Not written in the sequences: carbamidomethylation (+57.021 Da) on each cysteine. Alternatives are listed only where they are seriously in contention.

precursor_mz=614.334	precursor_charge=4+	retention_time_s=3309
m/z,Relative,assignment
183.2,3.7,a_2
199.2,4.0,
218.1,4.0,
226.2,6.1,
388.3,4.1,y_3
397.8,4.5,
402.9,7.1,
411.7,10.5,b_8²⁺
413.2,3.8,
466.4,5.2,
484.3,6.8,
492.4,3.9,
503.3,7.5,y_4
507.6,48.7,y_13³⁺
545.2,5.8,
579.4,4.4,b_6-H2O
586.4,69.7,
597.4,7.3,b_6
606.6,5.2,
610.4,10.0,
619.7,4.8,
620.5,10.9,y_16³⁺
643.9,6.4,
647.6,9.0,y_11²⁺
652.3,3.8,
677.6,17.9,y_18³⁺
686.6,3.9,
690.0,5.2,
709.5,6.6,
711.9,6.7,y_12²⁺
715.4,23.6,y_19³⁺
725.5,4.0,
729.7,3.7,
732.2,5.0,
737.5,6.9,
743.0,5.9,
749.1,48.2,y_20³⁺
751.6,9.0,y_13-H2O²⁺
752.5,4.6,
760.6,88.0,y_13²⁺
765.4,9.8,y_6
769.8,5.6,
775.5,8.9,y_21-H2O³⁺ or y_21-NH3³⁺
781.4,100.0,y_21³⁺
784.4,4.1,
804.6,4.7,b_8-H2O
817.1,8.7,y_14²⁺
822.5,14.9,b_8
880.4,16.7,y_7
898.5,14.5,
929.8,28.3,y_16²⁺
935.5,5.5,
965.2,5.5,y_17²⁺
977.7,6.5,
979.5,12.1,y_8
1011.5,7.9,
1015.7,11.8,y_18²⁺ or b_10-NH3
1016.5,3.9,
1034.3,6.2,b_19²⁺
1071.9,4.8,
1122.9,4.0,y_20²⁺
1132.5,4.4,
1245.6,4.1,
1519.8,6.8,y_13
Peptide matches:
#1 IPTLTAPKIPEGEKVDFDDIQK | high
Molecular formula: C111H180N26O36
Bonds covered: 15 of 21
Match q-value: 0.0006
Residues whose order the peaks leave open: P7-K8, G12-K14, F17-D18, I20-K22

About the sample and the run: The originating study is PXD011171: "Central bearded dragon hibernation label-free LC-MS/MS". The sample derives from Pogona vitticeps. The digesting enzyme was trypsin. The instrument was Orbitrap Fusion Lumos. Low-resolution MS/MS; allow 0.5 m/z on fragment masses.